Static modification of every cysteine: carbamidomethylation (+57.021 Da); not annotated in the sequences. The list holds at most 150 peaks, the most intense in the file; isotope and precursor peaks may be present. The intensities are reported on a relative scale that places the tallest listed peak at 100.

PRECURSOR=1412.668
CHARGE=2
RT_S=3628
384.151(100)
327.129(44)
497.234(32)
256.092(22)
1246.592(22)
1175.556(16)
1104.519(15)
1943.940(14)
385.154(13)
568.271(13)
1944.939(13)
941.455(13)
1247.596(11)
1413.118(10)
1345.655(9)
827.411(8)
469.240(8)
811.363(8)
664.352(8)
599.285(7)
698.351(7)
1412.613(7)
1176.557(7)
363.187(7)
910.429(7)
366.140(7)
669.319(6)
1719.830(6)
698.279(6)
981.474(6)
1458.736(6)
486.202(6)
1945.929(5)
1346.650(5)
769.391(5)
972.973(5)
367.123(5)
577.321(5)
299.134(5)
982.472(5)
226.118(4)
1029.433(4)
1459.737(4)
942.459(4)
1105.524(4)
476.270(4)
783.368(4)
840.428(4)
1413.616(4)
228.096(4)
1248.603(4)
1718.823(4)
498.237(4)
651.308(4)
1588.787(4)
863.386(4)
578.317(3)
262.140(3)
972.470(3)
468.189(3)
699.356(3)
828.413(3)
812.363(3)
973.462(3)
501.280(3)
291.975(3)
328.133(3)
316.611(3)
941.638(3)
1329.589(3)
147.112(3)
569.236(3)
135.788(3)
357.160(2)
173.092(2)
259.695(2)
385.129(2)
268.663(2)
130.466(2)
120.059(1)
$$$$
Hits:
* (+26)-NDAGIATPDPGAMELVAAYNYSTLTDK, probability 90%
Mods: an acetaldehyde adduct on the N-terminus
Calculated monoisotopic mass: 2823.3273 Da
Intensity explained: 81%
Bonds covered: 21 of 26
Order not shown by the fragments: N1-D2, P8-D9, P10-A12, M13-E14
Labelled peaks:
147.112	y1
262.140	y2
363.187	y3
476.270	y4
577.321	y5
664.352	y6
827.411	y7
941.455	y8
1104.519	y9
1175.556	y10
1246.592	y11
1345.655	y12
1458.736	y13
1718.823	y15
1943.940	y18
972.470	y18++
256.092	b2
327.129	b3
384.151	b4
497.234	b5
568.271	b6
669.319	b7
366.140	b4-H2O
367.123	b4-NH3
651.308	b7-H2O
863.386	b9-H2O
228.096	a2
299.134	a3
469.240	a5
173.092	int AT
226.118	int PGA
357.160	int PGAM
486.202	int PGAME
569.236	int PDPGAM
599.285	int PGAMEL
328.133	b3 isotope
385.154	b4 isotope
498.237	b5 isotope
828.413	y7 isotope
942.459	y8 isotope
972.973	y18++ isotope
1105.524	y9 isotope
1176.557	y10 isotope
1247.596	y11 isotope
1248.603	y11 2nd isotope
1346.650	y12 isotope
1459.737	y13 isotope
1719.830	y15 isotope
1944.939	y18 isotope
1945.929	y18 2nd isotope

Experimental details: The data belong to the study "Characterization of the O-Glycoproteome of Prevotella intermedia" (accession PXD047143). Species of origin: Prevotella intermedia ATCC 25611 = DSM 20706. Sample conditions: strain: ATCC 25611. Digestion: trypsin. Instrument of acquisition: Orbitrap Fusion Lumos.